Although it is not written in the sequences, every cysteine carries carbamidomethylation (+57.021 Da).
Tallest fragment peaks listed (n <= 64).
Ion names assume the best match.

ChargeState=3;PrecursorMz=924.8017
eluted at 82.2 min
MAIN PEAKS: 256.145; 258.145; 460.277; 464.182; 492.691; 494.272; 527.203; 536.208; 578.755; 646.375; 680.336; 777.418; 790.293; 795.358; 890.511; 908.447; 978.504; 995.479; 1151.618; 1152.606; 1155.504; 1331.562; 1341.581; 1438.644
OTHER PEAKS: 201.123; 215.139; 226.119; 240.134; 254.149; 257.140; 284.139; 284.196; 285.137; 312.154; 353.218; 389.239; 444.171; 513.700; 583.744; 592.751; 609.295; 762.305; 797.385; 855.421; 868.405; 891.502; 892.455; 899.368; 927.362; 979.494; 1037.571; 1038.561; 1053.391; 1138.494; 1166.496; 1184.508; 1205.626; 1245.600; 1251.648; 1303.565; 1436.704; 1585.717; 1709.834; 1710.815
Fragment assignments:
389.239  y3 +LEK
460.277  y4 +A
646.375  y6 +SV
777.418  y7 +M
890.511  y8 +L
1037.571  y9 +F
1151.618  y10 +N
284.196  b3 +GLL
892.455  b8
868.405  b15^2
258.145  y2-H2O
353.218  b4-H2O
Likeliest peptide: GLLSQQHQDKEEEVNFLMSVALEK (confidence 90%)
Monoisotopic mass: 2771.3800 Da; Error: +1.2 ppm; Bond coverage: 9 of 23; Measured neutral mass: 2771.383 Da; Residues whose order the peaks leave open: G1-L3, S4-Q8, D9-V14, S19-V20, L22-K24

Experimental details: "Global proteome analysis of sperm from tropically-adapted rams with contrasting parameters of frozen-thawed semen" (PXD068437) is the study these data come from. This one is from Ovis aries. Label-free shotgun proteomics of sperm from tropically adapted hair rams classified as high or low semen freezability based on the loss of post-thaw motility. Each ram contributed two pooled sperm samples, from odd- and even-numbered collection days, each run in technical duplicate. The aim was to find proteins linked to sperm cryotolerance. Conditions of this sample: strain: hair sheep. The digesting enzyme was trypsin. What were the spectra measured on? Q Exactive Plus.